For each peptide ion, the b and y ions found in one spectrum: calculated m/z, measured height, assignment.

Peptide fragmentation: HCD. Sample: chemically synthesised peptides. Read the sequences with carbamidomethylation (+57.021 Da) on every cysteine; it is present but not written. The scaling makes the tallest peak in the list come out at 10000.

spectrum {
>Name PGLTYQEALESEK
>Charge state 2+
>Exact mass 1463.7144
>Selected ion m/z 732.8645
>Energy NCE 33
147.113 | 3521 y1+
155.081 | 10000 b2+
268.166 | 5161 b3+
276.155 | 671 y2+
363.187 | 3938 y3+
369.213 | 2173 b4+
467.230 | 221 y8++
492.230 | 2769 y4+
532.277 | 777 b5+
599.285 | 221 y10++
605.314 | 1780 y5+
660.335 | 812 b6+
676.351 | 3286 y6+
789.378 | 870 b7+
805.394 | 4326 y7+
860.415 | 1439 b8+
933.452 | 4302 y8+
973.499 | 659 b9+
1096.516 | 6338 y9+
1102.542 | 463 b10+
1189.573 | 232 b11+
1197.563 | 7729 y10+
1310.647 | 1672 y11+
1367.669 | 4248 y12+
}

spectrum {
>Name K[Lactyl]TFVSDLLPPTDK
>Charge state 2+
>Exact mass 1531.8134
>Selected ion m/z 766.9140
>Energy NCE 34
147.113 | 755 y1+
302.171 | 1420 b2+
432.229 | 510 b7++
449.239 | 1978 b3+
460.240 | 1009 y4+
557.293 | 10000 y5+
670.377 | 489 y6+
750.367 | 589 b6+
985.520 | 859 y9+
1084.589 | 556 y10+
1231.657 | 792 y11+
}

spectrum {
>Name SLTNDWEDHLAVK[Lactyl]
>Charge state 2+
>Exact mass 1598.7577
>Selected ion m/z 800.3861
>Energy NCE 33
110.071 | 2335 imm(H)
201.123 | 10000 b2+
302.171 | 2527 b3+
416.214 | 323 b4+
531.241 | 999 b5+
535.269 | 677 y8++
592.783 | 894 y9++
641.789 | 319 b11++
649.804 | 1199 y10++
691.323 | 460 b12++
700.328 | 1862 y11++
717.320 | 320 b6+
756.870 | 439 y12++
883.452 | 5767 y7+
1069.531 | 5742 y8+
1184.558 | 4690 y9+
1282.570 | 758 b11+
1298.601 | 3469 y10+
1381.638 | 376 b12+
1399.649 | 3420 y11+
}

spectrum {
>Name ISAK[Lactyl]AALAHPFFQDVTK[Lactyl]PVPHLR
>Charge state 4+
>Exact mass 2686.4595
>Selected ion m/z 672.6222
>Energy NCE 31
175.119 | 1569 y1+
201.123 | 1263 b2+
213.135 | 123 y3++
261.661 | 1282 y4++
272.160 | 979 b3+
288.203 | 218 y2+
359.722 | 424 y6++
425.262 | 395 y3+
459.780 | 521 y7++
468.269 | 98 b9++
472.277 | 455 b4+
510.303 | 300 y8++
522.315 | 4734 y4+
523.940 | 67 b14+++
543.314 | 543 b5+
559.838 | 72 y9++
584.986 | 60 y14+++
590.330 | 62 b11++
614.351 | 427 b6+
617.351 | 70 y10++
621.383 | 563 y5+
663.864 | 194 b12++
718.436 | 10000 y6+
727.435 | 137 b7+
727.893 | 42 b13++
739.404 | 9 y19+++
785.407 | 814 b14++
798.472 | 161 b8+
806.109 | 116 y20+++
828.449 | 295 y13++
838.457 | 38 b22+++
876.975 | 337 y14++
885.465 | 278 b16++
918.552 | 802 y7+
935.531 | 445 b9+
945.505 | 48 y15++
981.023 | 57 y16++
985.523 | 9 b17++
1019.600 | 1137 y8+
1032.584 | 26 b10+
1037.565 | 24 y17++
1073.084 | 266 y18++
1108.602 | 407 y19++
1118.668 | 107 y9+
1179.652 | 17 b11+
1208.660 | 55 y20++
1233.695 | 210 y10+
1326.720 | 320 b12+
1361.754 | 16 y11+
1454.779 | 67 b13+
1508.822 | 16 y12+
1655.890 | 10 y13+
1752.943 | 80 y14+
}

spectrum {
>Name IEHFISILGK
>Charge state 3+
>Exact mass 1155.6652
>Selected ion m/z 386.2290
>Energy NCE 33
147.113 | 2925 y1+
159.113 | 261 y3++
204.134 | 10000 y2+
317.218 | 6738 y3+
380.193 | 6484 b3+
430.302 | 865 y4+
457.777 | 518 y8++
517.334 | 2384 y5+
527.261 | 2040 b4+
630.419 | 596 y6+
640.345 | 529 b5+
727.377 | 654 b6+
777.487 | 1014 y7+
840.461 | 128 b7+
}

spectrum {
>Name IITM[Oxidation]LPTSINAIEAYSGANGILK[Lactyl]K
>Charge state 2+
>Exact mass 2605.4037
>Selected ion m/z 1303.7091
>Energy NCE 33
147.113 | 1344 y1+
227.175 | 3047 b2+
328.223 | 3083 b3+
347.229 | 5142 y2+
460.313 | 3120 y3+
475.258 | 10000 b4+
588.343 | 2115 b5+
630.419 | 2698 y5+
744.461 | 2732 y6+
872.520 | 3169 y8+
959.552 | 5605 y9+
1122.615 | 3796 y10+
1193.652 | 3533 y11+
1322.695 | 5371 y12+
1435.779 | 2656 y13+
1506.816 | 1437 y14+
1620.859 | 3374 y15+
}

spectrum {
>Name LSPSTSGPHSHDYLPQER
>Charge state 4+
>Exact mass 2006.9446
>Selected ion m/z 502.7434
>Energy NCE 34
175.119 | 1630 y1+
201.123 | 3115 b2+
265.140 | 1677 y4++
304.162 | 407 y2+
321.682 | 103 y5++
432.220 | 980 y3+
476.230 | 338 b10++
529.273 | 10000 y4+
572.773 | 127 y9++
573.288 | 202 b6+
603.283 | 571 y16+++
642.357 | 989 y5+
689.829 | 450 y11++
718.339 | 475 y12++
761.855 | 1490 y13++
805.420 | 1503 y6+
812.379 | 2114 y14++
855.895 | 3455 y15++
920.447 | 1451 y7+
1057.506 | 1086 y8+
1144.538 | 1142 y9+
1281.597 | 290 y10+
}

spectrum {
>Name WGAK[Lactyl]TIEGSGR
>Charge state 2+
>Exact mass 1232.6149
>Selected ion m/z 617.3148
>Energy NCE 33
175.119 | 490 y1+
232.140 | 424 y2+
244.108 | 2338 b2+
315.145 | 1449 b3+
319.172 | 316 y3+
376.194 | 3650 y4+
460.246 | 401 y8++
495.764 | 113 y9++
505.237 | 3884 y5+
515.261 | 624 b4+
616.309 | 136 b5+
618.321 | 4355 y6+
719.368 | 10000 y7+
919.484 | 3816 y8+
990.521 | 3044 y9+
1047.543 | 7305 y10+
}

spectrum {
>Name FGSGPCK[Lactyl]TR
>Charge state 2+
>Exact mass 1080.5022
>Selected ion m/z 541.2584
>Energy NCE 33
175.119 | 1880 y1+
205.097 | 3650 b2+
276.167 | 2114 y2+
292.129 | 792 b3+
349.151 | 270 b4+
395.697 | 10000 y6++
467.724 | 1097 y8++
476.283 | 2279 y3+
636.313 | 103 y4+
790.388 | 7168 y6+
806.350 | 95 b7+
934.441 | 4346 y8+
}

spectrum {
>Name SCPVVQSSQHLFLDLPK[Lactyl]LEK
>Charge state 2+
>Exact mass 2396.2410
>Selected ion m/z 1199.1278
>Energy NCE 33
147.113 | 1122 y1+
276.155 | 1091 y2+
389.239 | 2561 y3+
589.356 | 1313 y4+
686.408 | 10000 y5+
799.492 | 3879 y6+
914.519 | 2164 y7+
977.536 | 1052 y16++
1005.012 | 588 b17++
1027.603 | 1787 y8+
1075.596 | 1488 y18++
1174.672 | 2314 y9+
1287.756 | 1500 y10+
1424.815 | 1813 y11+
1726.937 | 1014 y14+
1854.996 | 735 y15+
}

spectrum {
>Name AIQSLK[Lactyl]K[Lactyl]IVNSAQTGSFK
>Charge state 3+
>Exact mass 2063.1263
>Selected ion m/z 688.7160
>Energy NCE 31
147.113 | 1736 y1+
185.128 | 3977 b2+
270.145 | 356 y5++
294.181 | 1396 y2+
313.187 | 1965 b3+
334.174 | 180 y6++
381.213 | 600 y3+
400.219 | 1260 b4+
413.209 | 458 y8++
438.235 | 1881 y4+
457.271 | 1776 b7++
470.230 | 105 y9++
513.303 | 1637 b5+
513.813 | 146 b8++
519.764 | 249 y10++
539.282 | 2893 y5+
667.341 | 2585 y6+
676.364 | 281 y12++
713.419 | 3508 b6+
738.378 | 3367 y7+
776.422 | 301 y13++
825.410 | 4746 y8+
832.965 | 40 y14++
913.535 | 3318 b7+
939.453 | 10000 y9+
1026.619 | 925 b8+
1038.521 | 4797 y10+
1151.605 | 1639 y11+
1326.763 | 22 b11+
1351.722 | 607 y12+
1551.838 | 22 y13+
}

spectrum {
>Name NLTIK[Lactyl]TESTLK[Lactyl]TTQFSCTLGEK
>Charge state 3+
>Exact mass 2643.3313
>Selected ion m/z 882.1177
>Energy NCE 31
147.113 | 4041 y1+
228.134 | 10000 b2+
276.155 | 1450 y2+
329.182 | 4797 b3+
333.177 | 7852 y3+
446.261 | 3374 y4+
547.309 | 4011 y5+
642.382 | 2253 b5+
687.380 | 601 b11++
743.430 | 1294 b6+
792.901 | 70 y13++
872.472 | 2048 b7+
959.504 | 576 b8+
1060.552 | 492 b9+
1069.498 | 472 y9+
1102.044 | 1630 y18++
1173.636 | 1056 b10+
1265.651 | 471 y21++
1373.752 | 378 b11+
1474.800 | 115 b12+
}

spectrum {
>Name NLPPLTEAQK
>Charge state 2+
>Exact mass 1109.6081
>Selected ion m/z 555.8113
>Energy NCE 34
147.113 | 1267 y1+
228.134 | 1076 b2+
275.171 | 220 y2+
325.187 | 662 b3+
346.208 | 459 y3+
393.721 | 2406 y7++
442.248 | 10000 y8++
475.251 | 284 y4+
576.299 | 864 y5+
689.383 | 827 y6+
786.436 | 4136 y7+
883.488 | 7290 y8+
}